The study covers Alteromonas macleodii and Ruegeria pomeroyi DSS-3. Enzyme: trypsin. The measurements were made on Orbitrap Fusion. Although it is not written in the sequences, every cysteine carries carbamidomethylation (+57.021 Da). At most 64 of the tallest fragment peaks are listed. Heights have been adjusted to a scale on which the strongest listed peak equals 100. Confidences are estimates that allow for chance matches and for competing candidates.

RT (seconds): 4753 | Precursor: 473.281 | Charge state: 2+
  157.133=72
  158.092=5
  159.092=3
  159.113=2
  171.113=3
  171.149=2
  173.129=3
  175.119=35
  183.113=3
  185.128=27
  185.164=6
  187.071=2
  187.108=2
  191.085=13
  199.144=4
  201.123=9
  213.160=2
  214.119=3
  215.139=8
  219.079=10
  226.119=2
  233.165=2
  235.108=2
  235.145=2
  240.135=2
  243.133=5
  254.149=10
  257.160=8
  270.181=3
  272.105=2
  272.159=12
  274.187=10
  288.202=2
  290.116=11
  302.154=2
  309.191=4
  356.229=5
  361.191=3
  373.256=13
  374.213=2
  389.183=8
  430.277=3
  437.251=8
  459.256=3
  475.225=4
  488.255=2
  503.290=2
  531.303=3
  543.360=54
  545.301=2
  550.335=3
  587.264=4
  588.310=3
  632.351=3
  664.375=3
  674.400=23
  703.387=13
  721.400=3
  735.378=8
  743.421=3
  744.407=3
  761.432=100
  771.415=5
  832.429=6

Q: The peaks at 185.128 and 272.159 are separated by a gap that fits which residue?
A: Delta = 87.031; match: serine (S) (residue mass 87.032).

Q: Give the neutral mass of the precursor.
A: 944.547 Da, calculated as (m/z − 1.00728) × 2.

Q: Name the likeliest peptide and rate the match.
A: ALSMAVVVR
Confidence: firm, 99%

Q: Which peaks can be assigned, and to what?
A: 157.133 a2, 158.092 y1-NH3, 171.113 AV internal, 171.149 VV-CO internal, 173.129 LS-CO internal, 175.119 y1, 183.113 LS-H2O internal, 185.128 b2, 191.085 SM-CO internal, 199.144 VV internal, 201.123 LS internal, 219.079 SM internal, 254.149 b3-H2O, 257.160 y2-NH3, 270.181 AVV internal, 272.105 SMA-H2O internal, 272.159 b3, 274.187 y2, 290.116 SMA internal, 302.154 MAV internal, 356.229 y3-NH3, 373.256 y3, 389.183 SMAV internal, 543.360 y5, 674.400 y6, 743.421 y7-H2O, 744.407 y7-NH3, 761.432 y7

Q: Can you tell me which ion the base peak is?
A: Ion y7 is the peak at m/z 761.432: the last 7 residues (SMAVVVR), charge 1+.

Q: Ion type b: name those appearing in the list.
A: b2 and b3.